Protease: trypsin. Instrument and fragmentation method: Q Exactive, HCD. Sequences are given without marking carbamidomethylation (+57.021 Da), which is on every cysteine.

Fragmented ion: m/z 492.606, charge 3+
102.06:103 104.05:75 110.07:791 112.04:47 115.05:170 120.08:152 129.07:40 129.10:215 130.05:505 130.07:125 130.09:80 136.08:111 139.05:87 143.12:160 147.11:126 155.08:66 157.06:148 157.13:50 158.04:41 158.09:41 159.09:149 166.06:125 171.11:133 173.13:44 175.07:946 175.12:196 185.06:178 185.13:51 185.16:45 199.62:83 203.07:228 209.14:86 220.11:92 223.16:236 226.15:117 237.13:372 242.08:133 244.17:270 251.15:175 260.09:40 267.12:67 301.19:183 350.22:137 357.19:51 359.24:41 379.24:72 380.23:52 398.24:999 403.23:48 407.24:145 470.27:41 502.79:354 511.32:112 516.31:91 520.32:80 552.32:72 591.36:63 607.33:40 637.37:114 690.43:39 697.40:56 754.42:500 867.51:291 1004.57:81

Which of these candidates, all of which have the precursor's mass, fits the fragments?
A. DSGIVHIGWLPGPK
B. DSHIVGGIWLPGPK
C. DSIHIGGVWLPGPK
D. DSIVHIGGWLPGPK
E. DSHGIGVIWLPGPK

Answer: A
Matched b and y ions by option: 15 for A, 10 for B, 9 for C, 10 for D and 9 for E.

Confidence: 99%
Interpreted peaks: 110.07 = imm(H); 129.10 = y1-18; 130.09 = y1-17; 143.12 = GI-28 internal; 147.11 = y1; 155.08 = PG internal; 159.09 = imm(W); 171.11 = GI internal; 175.07 = a2; 185.06 = b2-18; 199.62 = y4(2+); 203.07 = b2; 209.14 = VH-28 internal; 223.16 = HI-28 internal; 226.15 = y2-18; 237.13 = VH internal; 242.08 = b3-18; 244.17 = y2; 251.15 = HI internal; 260.09 = b3; 301.19 = y3; 350.22 = IVH internal; 357.19 = IGW internal; 380.23 = y4-18; 398.24 = y4; 407.24 = GIVH internal; 470.27 = IGWL internal; 502.79 = y9(2+); 511.32 = y5; 552.32 = y10(2+); 637.37 = y12(2+); 697.40 = y6; 754.42 = y7; 867.51 = y8; 1004.57 = y9